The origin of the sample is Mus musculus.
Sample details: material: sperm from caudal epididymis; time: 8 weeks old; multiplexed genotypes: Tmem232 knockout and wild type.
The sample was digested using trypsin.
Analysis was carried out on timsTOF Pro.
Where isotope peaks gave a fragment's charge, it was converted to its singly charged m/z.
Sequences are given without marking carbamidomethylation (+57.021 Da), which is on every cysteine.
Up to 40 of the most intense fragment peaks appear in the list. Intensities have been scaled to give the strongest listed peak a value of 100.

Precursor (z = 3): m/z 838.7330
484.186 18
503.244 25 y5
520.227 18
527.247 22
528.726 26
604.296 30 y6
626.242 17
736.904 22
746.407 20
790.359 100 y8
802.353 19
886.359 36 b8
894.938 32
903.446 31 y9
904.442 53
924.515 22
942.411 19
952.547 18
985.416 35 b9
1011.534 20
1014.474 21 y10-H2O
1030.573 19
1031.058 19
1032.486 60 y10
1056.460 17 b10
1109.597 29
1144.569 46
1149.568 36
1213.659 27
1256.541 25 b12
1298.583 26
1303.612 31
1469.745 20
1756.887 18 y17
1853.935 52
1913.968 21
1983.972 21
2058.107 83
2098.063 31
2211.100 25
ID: DQAQEDAQVAAEILEIADTPSGDK, fairly high
Elemental formula: C104H168N28O44
Calculated mass: 2513.1769 Da
Mass error: +0.1 ppm
Bonds covered: 10 of 23
Protein match: Annexin A6 (Anxa6, P14824)
Taxon: Mus musculus
Neutral mass: 2513.177 Da
Order not shown by the fragments: D1-A7, A11-E12, A17-D18, P20-K24